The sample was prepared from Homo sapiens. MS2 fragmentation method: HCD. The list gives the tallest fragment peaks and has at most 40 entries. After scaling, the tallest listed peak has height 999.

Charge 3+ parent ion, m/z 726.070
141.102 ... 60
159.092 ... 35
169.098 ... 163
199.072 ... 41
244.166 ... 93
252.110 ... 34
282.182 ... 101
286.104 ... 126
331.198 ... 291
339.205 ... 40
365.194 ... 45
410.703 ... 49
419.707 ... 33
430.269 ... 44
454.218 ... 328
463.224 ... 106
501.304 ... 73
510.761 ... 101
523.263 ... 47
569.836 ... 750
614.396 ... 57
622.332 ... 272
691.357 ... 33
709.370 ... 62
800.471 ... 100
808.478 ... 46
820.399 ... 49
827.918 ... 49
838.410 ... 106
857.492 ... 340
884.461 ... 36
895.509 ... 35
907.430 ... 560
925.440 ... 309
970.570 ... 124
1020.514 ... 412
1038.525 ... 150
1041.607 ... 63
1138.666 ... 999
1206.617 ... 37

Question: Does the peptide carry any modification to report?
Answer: No, there is none to report.

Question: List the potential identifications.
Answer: NHLSAVSESIPALGWIAVSPK, probable, 90%

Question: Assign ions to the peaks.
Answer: 244.166: y2, 331.198: y3, 430.269: y4, 501.304: y5, 800.471: y7, 857.492: y8, 970.570: y9, 1041.607: y10, 1138.666: y11, 569.836: y11^2, 252.110: b2, 365.194: b3, 523.263: b5, 622.332: b6, 709.370: b7, 838.410: b8, 419.707: b8^2, 925.440: b9, 463.224: b9^2, 1038.525: b10, 1206.617: b12, 691.357: b7-18, 820.399: b8-18, 410.703: b8-18^2, 907.430: b9-18, 454.218: b9-18^2, 1020.514: b10-18, 510.761: b10-18^2, 141.102: int(PA-28), 169.098: int(PA), 282.182: int(IPA), 339.205: int(PALG), 159.092: immonium W

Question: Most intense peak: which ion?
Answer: The signal at m/z 1138.666 is annotated y11: the last 11 residues (PALGWIAVSPK), charge 1+.

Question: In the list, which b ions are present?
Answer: b2, b3, b5, b6, b7, b8, b9, b10 and b12.